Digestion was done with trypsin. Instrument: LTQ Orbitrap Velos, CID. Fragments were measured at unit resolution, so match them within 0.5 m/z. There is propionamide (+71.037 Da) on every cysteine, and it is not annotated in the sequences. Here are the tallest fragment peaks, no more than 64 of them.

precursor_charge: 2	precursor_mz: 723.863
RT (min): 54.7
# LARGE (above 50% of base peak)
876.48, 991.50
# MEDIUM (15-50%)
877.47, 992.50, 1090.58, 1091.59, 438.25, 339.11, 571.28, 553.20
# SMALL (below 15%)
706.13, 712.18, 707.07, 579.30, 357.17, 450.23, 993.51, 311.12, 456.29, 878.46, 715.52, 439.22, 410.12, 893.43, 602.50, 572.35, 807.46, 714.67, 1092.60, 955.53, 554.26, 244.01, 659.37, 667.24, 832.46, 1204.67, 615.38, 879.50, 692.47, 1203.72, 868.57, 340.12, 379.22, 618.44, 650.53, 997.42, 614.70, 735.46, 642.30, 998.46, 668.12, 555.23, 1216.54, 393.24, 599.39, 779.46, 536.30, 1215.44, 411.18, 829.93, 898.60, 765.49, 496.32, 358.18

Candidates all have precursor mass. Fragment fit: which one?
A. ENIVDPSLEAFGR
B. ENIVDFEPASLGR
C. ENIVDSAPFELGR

Answer: A

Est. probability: 0.99
Interpreted peaks: y3 379.22 | y4 450.23 | y5 579.30 | y6 692.47 | y7 779.46 | y8 876.48 | y9 991.50 | y9++ 496.32 | y10 1090.58 | y11 1203.72 | y11++ 602.50 | y12++ 659.37 | b2 244.01 | b3 357.17 | b4 456.29 | b5 571.28 | b8 868.57 | b9 997.42 | b3-H2O 339.11 | b4-H2O 438.25 | b5-H2O 553.20 | b3 M+1 358.18 | b5 M+1 572.35 | y8 M+1 877.47 | y9 M+1 992.50 | y10 M+1 1091.59